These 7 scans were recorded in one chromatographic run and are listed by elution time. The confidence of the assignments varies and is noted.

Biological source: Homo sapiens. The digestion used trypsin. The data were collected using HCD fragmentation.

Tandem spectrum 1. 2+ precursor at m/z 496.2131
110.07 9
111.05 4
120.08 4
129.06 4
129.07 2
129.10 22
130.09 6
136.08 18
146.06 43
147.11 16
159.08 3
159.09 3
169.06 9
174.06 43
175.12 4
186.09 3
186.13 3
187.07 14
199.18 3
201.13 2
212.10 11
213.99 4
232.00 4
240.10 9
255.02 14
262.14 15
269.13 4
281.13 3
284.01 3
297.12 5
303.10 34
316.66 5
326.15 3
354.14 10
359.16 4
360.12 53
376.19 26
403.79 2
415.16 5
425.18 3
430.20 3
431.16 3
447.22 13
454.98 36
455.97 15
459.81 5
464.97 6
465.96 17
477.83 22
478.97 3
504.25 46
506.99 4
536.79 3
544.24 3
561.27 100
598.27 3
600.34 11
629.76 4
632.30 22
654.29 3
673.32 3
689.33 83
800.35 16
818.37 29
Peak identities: 129.07 (internal-GA) | 129.10 (y1-H2O) | 130.09 (y1-NH3) | 146.06 (a1) | 147.11 (y1) | 159.08 (internal-EG-CO) | 169.06 (internal-EG-H2O) | 174.06 (b1) | 186.09 (internal-AN) | 187.07 (internal-EG) | 262.14 (y2) | 281.13 (y6++) | 303.10 (b2) | 316.66 (y7++) | 359.16 (y3-NH3) | 360.12 (b3) | 376.19 (y3) | 430.20 (y4-NH3) | 431.16 (b4) | 447.22 (y4) | 504.25 (y5) | 544.24 (y6-NH3) | 561.27 (y6) | 632.30 (y7) | 689.33 (y8) | 800.35 (y9-H2O) | 818.37 (y9)
Rank 1: (ac)-MEGAGGANDK (0.99)
Mods: acetylation on the N-terminus
Error: +4.0 ppm
Share of listed intensity explained: 70%
From protein: Hypoxia-inducible factor 1-alpha (HIF1A, Q16665)

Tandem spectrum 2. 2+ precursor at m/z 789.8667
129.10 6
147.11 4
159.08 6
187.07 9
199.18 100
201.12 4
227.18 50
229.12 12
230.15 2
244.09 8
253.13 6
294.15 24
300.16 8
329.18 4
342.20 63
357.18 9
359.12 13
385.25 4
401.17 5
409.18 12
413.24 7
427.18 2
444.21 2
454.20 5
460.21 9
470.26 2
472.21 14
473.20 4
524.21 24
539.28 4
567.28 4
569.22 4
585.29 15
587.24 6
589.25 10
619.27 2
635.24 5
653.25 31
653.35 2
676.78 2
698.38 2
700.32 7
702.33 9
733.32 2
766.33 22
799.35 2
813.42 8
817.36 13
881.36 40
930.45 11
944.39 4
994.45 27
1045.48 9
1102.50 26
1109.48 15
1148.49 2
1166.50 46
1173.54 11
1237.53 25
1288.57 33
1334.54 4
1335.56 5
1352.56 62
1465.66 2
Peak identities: 129.10 (y1-H2O) | 147.11 (y1) | 159.08 (internal-DA-CO) | 187.07 (internal-DA) | 199.18 (a2) | 201.12 (internal-LD-CO) | 227.18 (b2) | 229.12 (internal-LD) | 230.15 (y2-CH4SO) | 244.09 (internal-DAG) | 294.15 (y2) | 300.16 (internal-LDA) | 342.20 (b3) | 357.18 (internal-LDAG) | 359.12 (internal-DAGD) | 385.25 (a4) | 401.17 (internal-GDLD) | 409.18 (y3) | 413.24 (b4) | 460.21 (y4-CH4SO) | 470.26 (b5) | 524.21 (y4) | 567.28 (b6-H2O) | 585.29 (b6) | 589.25 (y5-CH4SO) | 619.27 (y11++) | 635.24 (y5-H2O) | 653.25 (y5) | 676.78 (y12++) | 698.38 (b7) | 702.33 (y6-CH4SO) | 733.32 (y13++) | 766.33 (y6) | 817.36 (y7-CH4SO) | 881.36 (y7) | 930.45 (y8-CH4SO) | 994.45 (y8) | 1045.48 (y9-CH4SO) | 1102.50 (y10-CH4SO) | 1109.48 (y9) | 1148.49 (y10-H2O) | 1166.50 (y10) | 1173.54 (y11-CH4SO) | 1237.53 (y11) | 1288.57 (y12-CH4SO) | 1334.54 (y12-H2O) | 1335.56 (y12-H2O isotope) | 1352.56 (y12) | 1465.66 (y13)
Rank 1: LLDAGDLDIEDDM(ox)K (0.99)
Mods: oxidation on M13
Error: +3.7 ppm
Share of listed intensity explained: 92%
From protein: Hypoxia-inducible factor 1-alpha (HIF1A, Q16665)

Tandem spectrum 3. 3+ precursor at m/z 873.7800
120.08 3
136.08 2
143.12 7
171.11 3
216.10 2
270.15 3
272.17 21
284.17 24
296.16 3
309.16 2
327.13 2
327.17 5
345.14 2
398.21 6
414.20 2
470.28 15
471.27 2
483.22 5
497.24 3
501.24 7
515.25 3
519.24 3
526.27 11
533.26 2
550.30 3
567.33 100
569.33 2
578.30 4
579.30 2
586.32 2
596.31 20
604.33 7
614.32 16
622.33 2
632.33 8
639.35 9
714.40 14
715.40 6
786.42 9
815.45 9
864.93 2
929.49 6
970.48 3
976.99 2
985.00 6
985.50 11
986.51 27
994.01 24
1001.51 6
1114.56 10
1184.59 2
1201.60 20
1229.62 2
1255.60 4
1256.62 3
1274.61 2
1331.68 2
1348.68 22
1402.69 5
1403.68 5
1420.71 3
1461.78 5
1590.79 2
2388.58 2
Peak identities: 120.08 (Imm-F) | 143.12 (a2) | 171.11 (b2) | 216.10 (internal-SQ) | 270.15 (internal-PAT) | 272.17 (y2) | 284.17 (y5++) | 296.16 (internal-PPT) | 327.17 (b4-H2O) | 398.21 (internal-PATQ) | 414.20 (b5-H2O) | 470.28 (y4) | 515.25 (b6-H2O) | 526.27 (internal-PATQQ) | 533.26 (b6) | 550.30 (y5-NH3) | 567.33 (y5) | 614.32 (b7-H2O) | 632.33 (b7) | 639.35 (internal-PATQQL) | 714.40 (y6) | 815.45 (y7) | 929.49 (y8) | 985.00 (y18-H2O++) | 985.50 (y18-NH3++) | 986.51 (y9) | 994.01 (y18++) | 1114.56 (y10) | 1201.60 (y11) | 1348.68 (y12)
Rank 1: GISSSTVPATQQLFSQGNTFPPTPR selected as M+1 (0.90)
Mods: none
Share of listed intensity explained: 75%
From protein: Aryl hydrocarbon receptor nuclear translocator (ARNT, P27540)

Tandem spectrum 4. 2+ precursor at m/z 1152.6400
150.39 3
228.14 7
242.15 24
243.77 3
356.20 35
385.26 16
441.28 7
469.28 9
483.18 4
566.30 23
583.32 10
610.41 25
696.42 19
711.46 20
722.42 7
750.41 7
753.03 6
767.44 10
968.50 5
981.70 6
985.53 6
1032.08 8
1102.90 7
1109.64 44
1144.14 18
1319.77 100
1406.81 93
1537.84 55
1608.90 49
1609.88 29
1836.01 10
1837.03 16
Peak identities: 228.14 (internal-NI) | 242.15 (b2) | 356.20 (b3) | 385.26 (y3) | 441.28 (a4) | 469.28 (b4) | 566.30 (b5-NH3) | 583.32 (b5) | 610.41 (y5) | 696.42 (b6) | 711.46 (y6) | 750.41 (b7-NH3) | 767.44 (b7) | 968.50 (b9-NH3) | 985.53 (b9) | 1032.08 (y19++) | 1109.64 (y10) | 1144.14 (p-NH3++) | 1319.77 (y12) | 1406.81 (y13) | 1537.84 (y14) | 1608.90 (y15) | 1836.01 (y17)
Rank 1: LQNINLAMSPLPTAETPKPLR (0.99)
Mods: none
Error: -0.7 ppm
Share of listed intensity explained: 88%
From protein: Hypoxia-inducible factor 1-alpha (HIF1A, Q16665)

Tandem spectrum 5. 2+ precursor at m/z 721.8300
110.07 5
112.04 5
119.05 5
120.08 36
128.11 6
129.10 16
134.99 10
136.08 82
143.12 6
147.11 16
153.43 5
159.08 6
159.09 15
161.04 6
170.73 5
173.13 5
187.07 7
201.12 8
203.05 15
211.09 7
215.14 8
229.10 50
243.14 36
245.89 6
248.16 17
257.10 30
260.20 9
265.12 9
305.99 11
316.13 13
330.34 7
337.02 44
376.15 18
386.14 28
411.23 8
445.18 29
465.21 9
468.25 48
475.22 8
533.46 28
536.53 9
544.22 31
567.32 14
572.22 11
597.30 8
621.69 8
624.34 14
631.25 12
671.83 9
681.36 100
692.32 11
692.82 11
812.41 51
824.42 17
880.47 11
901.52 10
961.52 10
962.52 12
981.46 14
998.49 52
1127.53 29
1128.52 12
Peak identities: 129.10 (y1-H2O) | 136.08 (Imm-Y) | 147.11 (y1) | 159.09 (Imm-W) | 203.05 (b1) | 215.14 (internal-IE-CO) | 243.14 (internal-IE) | 248.16 (y2) | 265.12 (internal-YT) | 316.13 (b2) | 411.23 (y3) | 445.18 (b3) | 468.25 (y4) | 567.32 (y5) | 624.34 (y6) | 631.25 (b4) | 681.36 (y7) | 812.41 (y8) | 981.46 (y9-NH3) | 998.49 (y9) | 1127.53 (y10)
Rank 1: (ac)-C(cam)IEWMGGVGYTK (0.99)
Mods: acetylation on the N-terminus and carbamidomethylation on C1
Error: +5.8 ppm
Share of listed intensity explained: 53%
From protein: Short/branched chain specific acyl-CoA dehydrogenase, mitochondrial (ACADSB, P45954)

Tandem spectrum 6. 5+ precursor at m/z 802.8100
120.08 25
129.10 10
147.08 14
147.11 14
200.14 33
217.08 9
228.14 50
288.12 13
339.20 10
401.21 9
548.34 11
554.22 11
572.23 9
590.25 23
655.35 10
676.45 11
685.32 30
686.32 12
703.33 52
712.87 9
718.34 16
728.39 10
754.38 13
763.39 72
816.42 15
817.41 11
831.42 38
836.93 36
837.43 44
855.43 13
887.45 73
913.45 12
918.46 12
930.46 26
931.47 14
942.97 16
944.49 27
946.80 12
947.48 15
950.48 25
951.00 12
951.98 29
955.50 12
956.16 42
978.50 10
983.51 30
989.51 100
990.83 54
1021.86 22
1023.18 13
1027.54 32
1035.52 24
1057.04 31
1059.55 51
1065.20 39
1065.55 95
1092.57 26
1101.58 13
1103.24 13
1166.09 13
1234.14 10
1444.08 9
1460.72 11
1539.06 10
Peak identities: 120.08 (Imm-F) | 129.10 (y1-H2O) | 147.08 (a2) | 147.11 (y1) | 200.14 (internal-LN-CO) | 217.08 (internal-SE) | 228.14 (internal-LN) | 288.12 (internal-SEA) | 401.21 (internal-SEAL) | 548.34 (y5) | 572.23 (b6-H2O) | 590.25 (b6) | 655.35 (y11++) | 676.45 (y6) | 685.32 (b7-H2O) | 686.32 (b7-NH3) | 703.33 (b7) | 712.87 (y12++) | 754.38 (y13-H2O++) | 763.39 (y13++) | 816.42 (b8) | 831.42 (b16-H2O++) | 836.93 (y14++) | 837.43 (y14++ isotope) | 887.45 (y15++) | 913.45 (b9-NH3) | 930.46 (b9) | 942.97 (y16-H2O++) | 951.98 (y16++) | 956.16 (y25+++) | 989.51 (b19-NH3++) | 1027.54 (y27+++) | 1057.04 (y18++) | 1065.55 (y28+++) | 1092.57 (y19++) | 1103.24 (y29+++) | 1166.09 (y20++) | 1234.14 (b23-H2O++)
Rank 1: SSQSEALLNITNNGIHFAPLQ(deam)TFTDEEMMIKSSVKK (0.80) or SSQSEALLNITNNGIHFAPLQTFTDEEMMIKSSVKK selected as M+1 (0.10)
The extra dalton could be deamidation or an isotope peak.
From protein: Short/branched chain specific acyl-CoA dehydrogenase, mitochondrial (ACADSB, P45954)

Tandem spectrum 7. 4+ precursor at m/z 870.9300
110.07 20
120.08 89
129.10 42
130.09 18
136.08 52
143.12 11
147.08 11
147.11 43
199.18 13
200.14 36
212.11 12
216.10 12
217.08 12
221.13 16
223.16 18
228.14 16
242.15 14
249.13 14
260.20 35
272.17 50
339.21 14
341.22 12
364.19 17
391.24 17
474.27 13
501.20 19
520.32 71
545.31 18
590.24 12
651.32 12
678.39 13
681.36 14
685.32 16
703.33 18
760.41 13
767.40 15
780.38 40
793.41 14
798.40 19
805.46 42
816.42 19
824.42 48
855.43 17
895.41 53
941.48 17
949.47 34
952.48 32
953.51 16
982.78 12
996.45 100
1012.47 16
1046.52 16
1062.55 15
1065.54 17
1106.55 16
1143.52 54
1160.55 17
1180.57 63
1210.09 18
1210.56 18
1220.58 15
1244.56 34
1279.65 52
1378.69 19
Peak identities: 110.07 (Imm-H) | 120.08 (Imm-F) | 129.10 (y1-H2O) | 130.09 (y1-NH3) | 147.08 (a2) | 147.11 (y1) | 200.14 (internal-LN-CO) | 216.10 (internal-SQ) | 217.08 (internal-SE) | 221.13 (internal-TF-CO) | 228.14 (internal-LN) | 242.15 (internal-LQ) | 249.13 (internal-TF) | 260.20 (y2) | 339.21 (internal-PLQ) | 341.22 (internal-LLN) | 391.24 (y3) | 501.20 (b5-H2O) | 590.24 (b6) | 651.32 (y5) | 685.32 (b7-H2O) | 703.33 (b7) | 780.38 (y6) | 798.40 (b8-H2O) | 816.42 (b8) | 895.41 (y7) | 949.47 (b18++) | 996.45 (y8) | 1143.52 (y9) | 1210.09 (y21-H2O++) | 1210.56 (y21-NH3++) | 1244.56 (y10)
Rank 1: SSQSEALLNITNNGIHFAPLQTFTDEEMMIK selected as M+1 (0.85)
Mods: none
Share of listed intensity explained: 53%
From protein: Short/branched chain specific acyl-CoA dehydrogenase, mitochondrial (ACADSB, P45954)